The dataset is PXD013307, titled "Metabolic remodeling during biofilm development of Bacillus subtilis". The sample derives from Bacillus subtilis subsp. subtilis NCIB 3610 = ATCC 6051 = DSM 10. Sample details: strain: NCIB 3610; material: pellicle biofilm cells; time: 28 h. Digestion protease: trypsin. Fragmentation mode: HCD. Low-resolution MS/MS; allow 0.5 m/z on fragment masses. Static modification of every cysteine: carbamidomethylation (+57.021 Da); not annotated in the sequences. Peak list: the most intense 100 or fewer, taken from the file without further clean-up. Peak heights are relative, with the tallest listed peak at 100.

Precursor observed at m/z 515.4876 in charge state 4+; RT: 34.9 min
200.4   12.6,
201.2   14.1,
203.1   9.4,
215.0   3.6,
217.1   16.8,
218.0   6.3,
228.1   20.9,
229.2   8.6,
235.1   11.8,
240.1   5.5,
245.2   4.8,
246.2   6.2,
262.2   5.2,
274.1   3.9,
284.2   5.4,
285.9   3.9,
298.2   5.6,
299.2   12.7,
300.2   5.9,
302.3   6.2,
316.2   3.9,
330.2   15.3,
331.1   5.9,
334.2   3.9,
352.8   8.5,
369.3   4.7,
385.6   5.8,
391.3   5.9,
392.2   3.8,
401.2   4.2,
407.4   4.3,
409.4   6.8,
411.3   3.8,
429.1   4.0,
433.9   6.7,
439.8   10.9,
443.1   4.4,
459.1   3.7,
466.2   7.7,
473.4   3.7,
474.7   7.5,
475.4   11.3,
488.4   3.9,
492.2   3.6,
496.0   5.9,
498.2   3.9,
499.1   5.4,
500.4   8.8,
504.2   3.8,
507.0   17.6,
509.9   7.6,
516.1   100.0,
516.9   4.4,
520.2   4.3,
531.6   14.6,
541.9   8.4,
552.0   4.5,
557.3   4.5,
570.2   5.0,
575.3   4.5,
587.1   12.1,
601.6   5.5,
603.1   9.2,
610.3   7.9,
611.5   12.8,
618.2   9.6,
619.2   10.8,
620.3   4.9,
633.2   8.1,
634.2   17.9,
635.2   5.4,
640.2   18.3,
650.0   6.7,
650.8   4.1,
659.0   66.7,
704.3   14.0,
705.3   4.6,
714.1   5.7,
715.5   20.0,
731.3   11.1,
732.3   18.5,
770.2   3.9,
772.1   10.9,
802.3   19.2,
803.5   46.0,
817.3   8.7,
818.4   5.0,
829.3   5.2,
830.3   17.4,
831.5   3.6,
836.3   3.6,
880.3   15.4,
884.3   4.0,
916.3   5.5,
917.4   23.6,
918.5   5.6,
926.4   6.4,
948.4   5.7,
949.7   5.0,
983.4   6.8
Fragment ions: y4++ at 302.3 | y3 at 466.2 | b4 at 520.2 | y9++ at 611.5 | b5 at 634.2 | b5 13C at 635.2 | y5 at 704.3 | y5 13C at 705.3 | y6 at 817.3 | y6 13C at 818.4 | y7 at 948.4
Potential peptides:
1. M[+15.9949]RSENFGCLMITHYQR [95%]
PTMs: oxidation on M1
Bond coverage: 8 of 15
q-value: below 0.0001
Source protein: Vegetative protein 296 (sufC, P80866)
Residues: 193-208
Order taken from the database: M1-E4, F6-G7, C8-L9, Y14-R16